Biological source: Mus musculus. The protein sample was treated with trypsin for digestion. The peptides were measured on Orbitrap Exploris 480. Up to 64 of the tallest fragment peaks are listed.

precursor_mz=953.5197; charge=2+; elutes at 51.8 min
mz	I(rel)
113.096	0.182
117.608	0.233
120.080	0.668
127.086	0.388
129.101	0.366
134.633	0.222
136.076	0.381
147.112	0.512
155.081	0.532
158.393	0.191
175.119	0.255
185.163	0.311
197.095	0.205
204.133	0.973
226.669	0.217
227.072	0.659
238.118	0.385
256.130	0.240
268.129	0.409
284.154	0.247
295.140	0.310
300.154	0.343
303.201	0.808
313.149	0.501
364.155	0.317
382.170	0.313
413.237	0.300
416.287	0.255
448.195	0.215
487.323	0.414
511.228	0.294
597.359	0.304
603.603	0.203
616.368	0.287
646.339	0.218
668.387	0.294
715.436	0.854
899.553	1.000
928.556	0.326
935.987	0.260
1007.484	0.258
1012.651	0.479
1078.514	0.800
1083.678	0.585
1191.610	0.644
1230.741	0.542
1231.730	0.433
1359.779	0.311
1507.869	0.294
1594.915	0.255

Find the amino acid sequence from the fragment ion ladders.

Precursor: m/z 953.5197; charge: 2+; neutral mass: 1905.025 Da.

For the y series, read from the C-terminus and start from water plus a proton (19.018):
y1 147.112: +128.094 = K
y2 204.133: +57.021 = G
y3 303.201: +99.068 = V
y4 416.287: +113.086 = L/I
y5 487.323: +71.036 = A
y6 616.368: +129.045 = E
y7 715.436: +99.068 = V
y9 899.553: +184.117 = a gap (could be A + L/I, in either order)
y10 1012.651: +113.098 = L/I
y11 1083.678: +71.027 = A
y12 1230.741: +147.063 = F
y13 1359.779: +129.038 = E
Whole peptide (MH+) minus the last y ion: 546.25 = a gap (residues unknown)

b ions read from the N-terminal end; the starting point is a proton (1.007):
b2 155.081: +154.074 = a gap (could be G + P, in either order)
b4 313.149: +158.068 = a gap (could be A + S, or G + T, in either order)
b? 1007.484: +694.335 = a gap (residues unknown)
b? 1078.514: +71.030 = A
b? 1191.610: +113.096 = L/I

The complement of y 1359.779 lies 234.11 from b 313.149: a gap (could be A + Y, or F + S, or H + P, in either order)

Together the steps give [gap 154.074][gap 158.068][gap 234.11]EFALALVEALVGK, with each open stretch written as its mass. L is written for L/I.

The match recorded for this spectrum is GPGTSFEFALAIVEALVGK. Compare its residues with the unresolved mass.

154.074 Da is GP, whose residues add up to 154.074.
158.068 Da is GT, whose residues add up to 158.069.
234.11 Da is SF, whose residues add up to 234.100.
The whole peptide comes to 1905.025 Da, against 1905.025 measured.

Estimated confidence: high
Peaks accounted for: 899.55: y(9), 204.13: y(2), 715.44: y(7), 303.20: y(3), 1078.51: b(11), 120.08: immonium F, 1191.61: b(12), 1083.68: y(11), 1230.74: y(12), 155.08: b(2), 147.11: y(1), 313.15: b(4), 1012.65: y(10), 487.32: y(5), 127.09: a(2), 238.12: internal PGT-H2O, 129.10: y(1)-H2O, 300.15: internal VEA, 382.17: b(5)-H2O, 1359.78: y(13), 295.14: b(4)-H2O, 413.24: internal AIVE, 616.37: y(6), 1007.48: b(10), 416.29: y(4), 256.13: internal PGT